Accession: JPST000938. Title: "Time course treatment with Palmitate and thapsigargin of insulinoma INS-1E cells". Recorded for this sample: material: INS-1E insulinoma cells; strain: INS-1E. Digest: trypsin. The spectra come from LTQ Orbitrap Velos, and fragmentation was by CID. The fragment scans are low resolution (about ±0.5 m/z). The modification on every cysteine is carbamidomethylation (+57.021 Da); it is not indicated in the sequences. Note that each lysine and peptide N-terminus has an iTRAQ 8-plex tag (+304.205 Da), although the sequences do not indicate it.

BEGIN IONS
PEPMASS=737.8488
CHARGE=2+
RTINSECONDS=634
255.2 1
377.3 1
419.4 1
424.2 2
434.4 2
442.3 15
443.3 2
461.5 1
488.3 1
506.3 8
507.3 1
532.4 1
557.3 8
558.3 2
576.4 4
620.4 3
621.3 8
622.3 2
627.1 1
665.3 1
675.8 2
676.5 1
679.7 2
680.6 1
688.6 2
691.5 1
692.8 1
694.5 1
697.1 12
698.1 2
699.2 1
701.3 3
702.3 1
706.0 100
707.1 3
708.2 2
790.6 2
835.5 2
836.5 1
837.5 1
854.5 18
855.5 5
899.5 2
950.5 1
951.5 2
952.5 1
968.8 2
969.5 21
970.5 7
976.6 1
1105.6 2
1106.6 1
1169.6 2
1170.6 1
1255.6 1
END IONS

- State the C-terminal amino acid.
  Arginine, written R.

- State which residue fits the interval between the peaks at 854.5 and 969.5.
  Gap: 115.0 | Match: aspartate (D) | Residue mass: 115.0

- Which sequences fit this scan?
  1. RDYDDM[Oxidation]SPR	0.98

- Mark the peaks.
  969.5 [b5] | 854.5 [b4] | 621.3 [y5] | 506.3 [y4] | 970.5 [b5 M+1] | 855.5 [b4 M+1] | 576.4 [b2] | 951.5 [b5-H2O] | 622.3 [y5 M+1] | 507.3 [y4 M+1]